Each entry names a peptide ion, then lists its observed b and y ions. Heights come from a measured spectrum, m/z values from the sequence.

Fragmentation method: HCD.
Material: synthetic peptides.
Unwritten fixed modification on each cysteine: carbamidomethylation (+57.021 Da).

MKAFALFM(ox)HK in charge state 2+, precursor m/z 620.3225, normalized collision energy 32
<peaks>
147.113 / 313 "y1"
260.143 / 727 "b2"
284.172 / 380 "y2"
331.180 / 480 "b3"
346.183 / 40 "y5^2"
431.207 / 223 "y3"
455.236 / 52 "y7^2"
478.248 / 104 "b4"
490.755 / 131 "y8^2"
549.285 / 66 "b5"
554.802 / 389 "y9^2"
578.276 / 312 "y4"
662.369 / 66 "b6"
691.360 / 324 "y5"
762.397 / 479 "y6"
809.438 / 59 "b7"
909.465 / 571 "y7"
956.473 / 48 "b8"
980.502 / 999 "y8"
1093.532 / 33 "b9"
1108.597 / 93 "y9"
</peaks>

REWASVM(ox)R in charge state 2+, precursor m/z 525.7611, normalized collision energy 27
<peaks>
175.119 / 999 "y1"
286.151 / 299 "b2"
438.705 / 77 "b7^2"
472.230 / 91 "b3"
508.255 / 72 "y4"
543.267 / 260 "b4"
579.292 / 76 "y5"
630.299 / 302 "b5"
729.368 / 965 "b6"
765.371 / 339 "y6"
876.403 / 785 "b7"
894.414 / 494 "y7"
</peaks>

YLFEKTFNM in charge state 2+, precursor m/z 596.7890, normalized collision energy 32
<peaks>
150.058 / 284 "y1"
264.101 / 204 "y2"
277.155 / 683 "b2"
341.184 / 19 "b5^2"
411.170 / 25 "y3"
424.223 / 72 "b3"
512.217 / 67 "y4"
553.266 / 45 "b4"
640.312 / 449 "y5"
681.361 / 43 "b5"
769.355 / 342 "y6"
782.408 / 82 "b6"
916.423 / 999 "y7"
929.477 / 32 "b7"
1029.507 / 140 "y8"
1043.520 / 37 "b8"
</peaks>

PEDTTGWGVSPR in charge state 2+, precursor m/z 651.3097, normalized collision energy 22
<peaks>
175.119 / 270 "y1"
227.103 / 871 "b2"
272.172 / 472 "y2"
342.130 / 503 "b3"
359.204 / 884 "y3"
443.177 / 387 "b4"
458.272 / 163 "y4"
515.294 / 982 "y5"
544.225 / 442 "b5"
601.246 / 390 "b6"
701.373 / 503 "y6"
758.394 / 795 "y7"
859.442 / 536 "y8"
943.416 / 398 "b9"
960.490 / 297 "y9"
1075.517 / 999 "y10"
</peaks>

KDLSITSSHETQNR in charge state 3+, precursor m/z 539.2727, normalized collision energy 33
<peaks>
175.119 / 227 "y1"
244.129 / 126 "b2"
279.168 / 53 "b5^2"
289.162 / 40 "y2"
357.213 / 88 "b3"
392.688 / 238 "y6^2"
417.220 / 56 "y3"
436.204 / 110 "y7^2"
479.720 / 117 "y8^2"
485.254 / 89 "b9^2"
518.268 / 425 "y4"
530.244 / 630 "y9^2"
549.775 / 109 "b10^2"
586.786 / 220 "y10^2"
630.302 / 571 "y11^2"
647.311 / 463 "y5"
686.844 / 524 "y12^2"
744.358 / 999 "y13^2"
784.370 / 163 "y6"
871.402 / 151 "y7"
958.434 / 247 "y8"
1059.481 / 211 "y9"
</peaks>

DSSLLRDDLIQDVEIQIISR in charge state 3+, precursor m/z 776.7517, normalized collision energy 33
<peaks>
175.119 / 158 "y1"
203.066 / 47 "b2"
262.151 / 306 "y2"
290.098 / 13 "b3"
365.235 / 33 "y6^2"
375.235 / 297 "y3"
403.182 / 28 "b4"
451.714 / 13 "b8^2"
488.319 / 395 "y4"
508.256 / 68 "b9^2"
564.798 / 39 "b10^2"
616.378 / 624 "y5"
628.828 / 32 "b11^2"
672.367 / 66 "b6"
686.341 / 126 "b12^2"
729.462 / 656 "y6"
735.875 / 15 "b13^2"
787.394 / 73 "b7"
800.397 / 44 "b14^2"
858.504 / 988 "y7"
902.421 / 567 "b8"
906.994 / 17 "y15^2"
957.573 / 324 "y8"
963.536 / 67 "y16^2"
977.510 / 29 "b17^2"
1015.505 / 999 "b9"
1020.078 / 28 "y17^2"
1063.594 / 37 "y18^2"
1072.600 / 533 "y9"
1128.589 / 761 "b10"
1200.658 / 287 "y10"
1256.648 / 120 "b11"
1313.742 / 12 "y11"
1371.675 / 206 "b12"
1470.743 / 15 "b13"
1599.786 / 44 "b14"
</peaks>

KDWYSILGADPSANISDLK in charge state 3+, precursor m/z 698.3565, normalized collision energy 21
<peaks>
147.113 / 29 "y1"
244.129 / 14 "b2"
260.197 / 65 "y2"
375.224 / 20 "y3"
397.198 / 14 "b6^2"
430.208 / 33 "b3"
453.740 / 47 "b7^2"
462.256 / 68 "y4"
472.756 / 999 "y9^2"
482.250 / 100 "b8^2"
517.769 / 74 "b9^2"
530.269 / 207 "y10^2"
565.788 / 12 "y11^2"
575.282 / 112 "b10^2"
593.272 / 64 "b4"
594.299 / 58 "y12^2"
623.809 / 19 "b11^2"
650.841 / 85 "y13^2"
667.325 / 17 "b12^2"
680.304 / 49 "b5"
689.383 / 127 "y6"
707.383 / 7 "y14^2"
750.899 / 15 "y15^2"
759.865 / 10 "b14^2"
760.420 / 66 "y7"
793.388 / 311 "b6"
816.407 / 26 "b15^2"
847.452 / 103 "y8"
906.472 / 239 "b7"
925.470 / 12 "y17^2"
944.505 / 593 "y9"
963.493 / 116 "b8"
1034.531 / 94 "b9"
1059.532 / 126 "y10"
1130.569 / 28 "y11"
1149.557 / 300 "b10"
1187.590 / 83 "y12"
</peaks>

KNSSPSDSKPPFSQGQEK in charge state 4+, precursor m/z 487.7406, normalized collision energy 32
<peaks>
147.113 / 211 "y1"
209.108 / 37 "b4^2"
243.145 / 85 "b2"
257.635 / 71 "b5^2"
276.155 / 159 "y2"
301.151 / 45 "b6^2"
330.177 / 96 "b3"
338.667 / 65 "y6^2"
402.180 / 16 "b8^2"
404.214 / 68 "y3"
417.209 / 999 "b4"
453.889 / 25 "b13^3"
460.727 / 80 "y8^2"
461.235 / 955 "y4"
466.228 / 88 "b9^2"
509.254 / 902 "y9^2"
511.251 / 183 "y14^3"
514.262 / 43 "b5"
514.754 / 520 "b10^2"
563.280 / 157 "b11^2"
589.294 / 283 "y5"
601.283 / 65 "b17^3"
601.294 / 65 "b6"
616.817 / 141 "y11^2"
636.815 / 233 "b12^2"
674.331 / 325 "y12^2"
676.326 / 723 "y6"
680.331 / 103 "b13^2"
716.321 / 127 "b7"
717.847 / 236 "y13^2"
766.373 / 46 "y14^2"
803.353 / 76 "b8"
823.394 / 75 "y7"
920.447 / 212 "y8"
931.448 / 77 "b9"
1017.500 / 882 "y9"
</peaks>

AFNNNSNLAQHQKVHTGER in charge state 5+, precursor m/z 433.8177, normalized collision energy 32
<peaks>
175.119 / 242 "y1"
219.113 / 352 "b2"
231.619 / 57 "y4^2"
300.148 / 323 "y5^2"
333.156 / 128 "b3"
349.683 / 68 "y6^2"
361.183 / 333 "y3"
364.528 / 354 "y9^3"
407.215 / 143 "y10^3"
413.730 / 186 "y7^2"
430.894 / 999 "y11^3"
447.199 / 175 "b4"
462.231 / 804 "y4"
468.588 / 799 "y12^3"
477.759 / 197 "y8^2"
506.603 / 374 "y13^3"
535.613 / 300 "y14^3"
546.289 / 968 "y9^2"
561.242 / 198 "b5"
568.617 / 53 "b15^3"
599.290 / 739 "y5"
602.299 / 259 "b16^3"
610.318 / 218 "y10^2"
645.837 / 737 "y11^2"
698.358 / 256 "y6"
702.379 / 185 "y12^2"
759.400 / 66 "y13^2"
826.453 / 215 "y7"
954.512 / 132 "y8"
1091.570 / 57 "y9"
</peaks>

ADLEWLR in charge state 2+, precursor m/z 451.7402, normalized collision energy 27
<peaks>
175.119 / 184 "y1"
187.071 / 295 "b2"
288.203 / 140 "y2"
300.155 / 110 "b3"
358.708 / 123 "y5^2"
429.198 / 49 "b4"
474.282 / 999 "y3"
603.325 / 970 "y4"
615.277 / 12 "b5"
716.409 / 791 "y5"
831.436 / 299 "y6"
</peaks>

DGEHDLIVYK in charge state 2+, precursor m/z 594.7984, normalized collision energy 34
<peaks>
147.113 / 631 "y1"
173.056 / 55 "b2"
302.098 / 9 "b3"
310.176 / 771 "y2"
409.245 / 180 "y3"
439.157 / 211 "b4"
444.253 / 347 "y7^2"
508.774 / 18 "y8^2"
522.329 / 55 "y4"
537.285 / 163 "y9^2"
554.184 / 592 "b5"
635.413 / 78 "y5"
667.268 / 999 "b6"
750.440 / 155 "y6"
780.352 / 759 "b7"
879.421 / 313 "b8"
887.499 / 96 "y7"
1016.541 / 6 "y8"
1042.484 / 30 "b9"
</peaks>

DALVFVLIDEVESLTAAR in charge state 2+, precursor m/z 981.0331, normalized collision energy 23
<peaks>
300.155 / 400 "b3"
317.193 / 168 "y3"
399.224 / 449 "b4"
418.241 / 531 "y4"
546.292 / 213 "b5"
618.357 / 639 "y6"
645.361 / 648 "b6"
747.400 / 385 "y7"
758.445 / 661 "b7"
846.468 / 450 "y8"
871.529 / 179 "b8"
975.511 / 193 "y9"
1090.537 / 999 "y10"
1115.598 / 233 "b10"
1203.622 / 951 "y11"
1214.667 / 383 "b11"
1316.706 / 912 "y12"
1415.774 / 223 "y13"
1562.842 / 225 "y14"
</peaks>

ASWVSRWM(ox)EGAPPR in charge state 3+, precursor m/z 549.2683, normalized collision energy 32
<peaks>
159.076 / 111 "b2"
175.119 / 85 "y1"
185.116 / 22 "y3^2"
272.172 / 31 "y2"
345.156 / 55 "b3"
369.224 / 155 "y3"
440.262 / 41 "y4"
480.224 / 10 "y8^2"
497.283 / 153 "y5"
558.274 / 59 "y9^2"
601.790 / 999 "y10^2"
626.326 / 113 "y6"
651.325 / 947 "y11^2"
687.357 / 39 "b6"
736.343 / 14 "b13^2"
744.364 / 305 "y12^2"
773.361 / 34 "y7"
787.880 / 51 "y13^2"
873.437 / 13 "b7"
</peaks>

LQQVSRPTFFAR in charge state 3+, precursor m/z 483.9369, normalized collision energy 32
<peaks>
175.119 / 127 "y1"
242.150 / 75 "b2"
369.700 / 16 "y6^2"
370.208 / 13 "b3"
393.224 / 20 "y3"
447.751 / 20 "y7^2"
491.267 / 200 "y8^2"
540.293 / 17 "y4"
540.801 / 231 "y9^2"
604.830 / 999 "y10^2"
641.341 / 17 "y5"
668.860 / 172 "y11^2"
738.393 / 104 "y6"
</peaks>